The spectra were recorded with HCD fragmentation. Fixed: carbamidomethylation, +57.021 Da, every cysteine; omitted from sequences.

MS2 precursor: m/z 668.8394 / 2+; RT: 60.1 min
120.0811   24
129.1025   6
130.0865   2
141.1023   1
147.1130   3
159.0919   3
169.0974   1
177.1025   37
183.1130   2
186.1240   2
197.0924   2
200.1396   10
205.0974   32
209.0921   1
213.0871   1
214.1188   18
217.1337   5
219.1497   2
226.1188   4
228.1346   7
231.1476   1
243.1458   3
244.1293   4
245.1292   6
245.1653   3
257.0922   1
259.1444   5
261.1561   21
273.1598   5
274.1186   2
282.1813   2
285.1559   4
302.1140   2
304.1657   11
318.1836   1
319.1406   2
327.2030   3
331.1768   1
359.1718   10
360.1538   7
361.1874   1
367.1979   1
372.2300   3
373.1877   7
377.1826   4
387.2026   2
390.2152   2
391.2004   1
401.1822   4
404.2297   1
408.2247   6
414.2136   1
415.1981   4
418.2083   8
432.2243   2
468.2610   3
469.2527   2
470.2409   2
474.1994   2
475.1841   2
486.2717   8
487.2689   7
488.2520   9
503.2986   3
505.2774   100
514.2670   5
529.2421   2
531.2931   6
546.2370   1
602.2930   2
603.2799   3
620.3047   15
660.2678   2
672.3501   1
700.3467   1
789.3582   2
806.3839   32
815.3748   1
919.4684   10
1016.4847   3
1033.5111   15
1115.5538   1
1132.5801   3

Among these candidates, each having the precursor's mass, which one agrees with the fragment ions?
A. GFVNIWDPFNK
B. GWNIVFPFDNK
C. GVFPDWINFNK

The answer is A.

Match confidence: confident
Peak identities:
147.11 → y1
261.16 → y2
408.22 → y3
505.28 → y4
620.30 → y5
806.38 → y6
919.47 → y7
1033.51 → y8
1132.58 → y9
205.10 → b2
304.17 → b3
418.21 → b4
531.29 → b5
129.10 → y1-H2O
130.09 → y1-NH3
243.15 → y2-H2O
244.13 → y2-NH3
390.22 → y3-H2O
391.20 → y3-NH3
487.27 → y4-H2O
488.25 → y4-NH3
602.29 → y5-H2O
603.28 → y5-NH3
789.36 → y6-NH3
1016.48 → y8-NH3
1115.55 → y9-NH3
401.18 → b4-NH3
514.27 → b5-NH3
700.35 → b6-NH3
815.37 → b7-NH3
177.10 → a2
503.30 → a5
186.12 → int(VN-CO)
200.14 → int(NI-CO)
213.09 → int(DP)
214.12 → int(VN)
217.13 → int(PF-CO)
228.13 → int(NI)
245.13 → int(PF)
274.12 → int(WD-CO)
302.11 → int(WD)
327.20 → int(VNI)
359.17 → int(PFN)
360.15 → int(DPF)
361.19 → int(FVN)
414.21 → int(NIW)
415.20 → int(IWD)
474.20 → int(DPFN)
529.24 → int(NIWD)
546.24 → int(WDPF)
120.08 → F immonium
159.09 → W immonium